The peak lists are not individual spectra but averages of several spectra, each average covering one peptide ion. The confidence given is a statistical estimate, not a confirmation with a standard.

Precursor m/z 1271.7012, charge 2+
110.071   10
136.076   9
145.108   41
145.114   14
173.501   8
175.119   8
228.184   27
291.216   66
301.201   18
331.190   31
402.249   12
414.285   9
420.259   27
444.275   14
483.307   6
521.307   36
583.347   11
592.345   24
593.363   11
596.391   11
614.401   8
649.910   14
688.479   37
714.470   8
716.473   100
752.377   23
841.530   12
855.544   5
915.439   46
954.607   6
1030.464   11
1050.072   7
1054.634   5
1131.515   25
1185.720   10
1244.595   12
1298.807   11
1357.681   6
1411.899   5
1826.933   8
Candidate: [+144.1021]-WLK[+144.1021]PTGTLLITDYC[+57.0215]ATEK[+144.1021]
Assignment confidence: 0.99
PTMs: an iTRAQ 4-plex tag on the N-terminus, an iTRAQ 4-plex tag on K3, carbamidomethylation on C14 and an iTRAQ 4-plex tag on K18 | Monoisotopic mass: 2541.3878 Da | From protein: Phosphoethanolamine N-methyltransferase (PMT, Q8IDQ9) | Location: 148-165 | Taxon: Plasmodium falciparum
Marked peaks:
110.071   10 = unknown
136.076   9 = immonium Y
145.108   41 = cleaved tag
145.114   14 = unknown
173.501   8 = unknown
175.119   8 = unknown
228.184   27 = unknown
291.216   66 = y1+
301.201   18 = unknown
331.190   31 = b1+
402.249   12 = y2-H2O+
414.285   9 = unknown
420.259   27 = y2+
444.275   14 = b2+
483.307   6 = unknown
521.307   36 = y3+
583.347   11 = int. PTGTLL
592.345   24 = y4+
593.363   11 = unknown
596.391   11 = unknown
614.401   8 = unknown
649.910   14 = b9++
688.479   37 = a3+
714.470   8 = unknown
716.473   100 = b3+
752.377   23 = y5+
841.530   12 = unknown
855.544   5 = unknown
915.439   46 = y6+
954.607   6 = unknown
1030.464   11 = y7+
1050.072   7 = y16++
1054.634   5 = b7-H2O+
1131.515   25 = y8+
1185.720   10 = b8+
1244.595   12 = y9+
1298.807   11 = b9+
1357.681   6 = y10+
1411.899   5 = b10+
1826.933   8 = y15+

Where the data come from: Sample species: Plasmodium falciparum. Acquired with HCD fragmentation.